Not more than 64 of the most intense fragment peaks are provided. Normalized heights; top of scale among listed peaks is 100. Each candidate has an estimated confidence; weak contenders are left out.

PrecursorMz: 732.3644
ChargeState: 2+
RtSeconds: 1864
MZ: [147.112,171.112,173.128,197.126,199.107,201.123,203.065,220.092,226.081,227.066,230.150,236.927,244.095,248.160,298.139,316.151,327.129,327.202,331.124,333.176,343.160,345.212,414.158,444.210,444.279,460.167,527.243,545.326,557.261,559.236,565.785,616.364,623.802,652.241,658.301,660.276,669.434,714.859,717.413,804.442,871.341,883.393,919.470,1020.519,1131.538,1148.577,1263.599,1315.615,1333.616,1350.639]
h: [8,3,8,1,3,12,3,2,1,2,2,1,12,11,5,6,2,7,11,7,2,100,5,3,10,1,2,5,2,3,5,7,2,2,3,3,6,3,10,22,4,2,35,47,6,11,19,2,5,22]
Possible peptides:
  ISDQTDSTATVPTK [secure, 99%]
Modifications: none | Elemental formula: C60H102N16O26 | Theoretical neutral mass: 1462.7151 Da | Bond coverage: 13 of 13 | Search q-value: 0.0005 | Observed mass: 1462.714 Da | Order not shown by the fragments: none
Annotation: y3+ at 345.212 | y10+ at 1020.519 | y9+ at 919.470 | y13+ at 1350.639 | y8+ at 804.442 | y12+ at 1263.599 | b2+ at 201.123 | int SDQ at 331.124 | y2+ at 248.160 | y11+ at 1148.577 | y4+ at 444.279 | y7+ at 717.413 | y1+ at 147.112 | a2+ at 173.128 | y6+ at 616.364 | y3-H2O+ at 327.202 | b3+ at 316.151 | y11-NH3+ at 1131.538 | y5+ at 545.326 | y11-H2O++ at 565.785 | b3-H2O+ at 298.139 | y13-NH3+ at 1333.616 | int PT at 199.107 | int PT-CO at 171.112 | b4+ at 444.210 | b6+ at 660.276 | int SD at 203.065 | b5-H2O+ at 527.243 | y2-H2O+ at 230.150 | int DQTD at 460.167 | int VP at 197.126

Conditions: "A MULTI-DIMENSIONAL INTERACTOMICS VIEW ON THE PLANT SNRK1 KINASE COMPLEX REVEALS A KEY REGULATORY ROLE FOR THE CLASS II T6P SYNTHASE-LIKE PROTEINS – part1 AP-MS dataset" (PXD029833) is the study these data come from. The sample was sourced from Arabidopsis thaliana. The protease here was trypsin.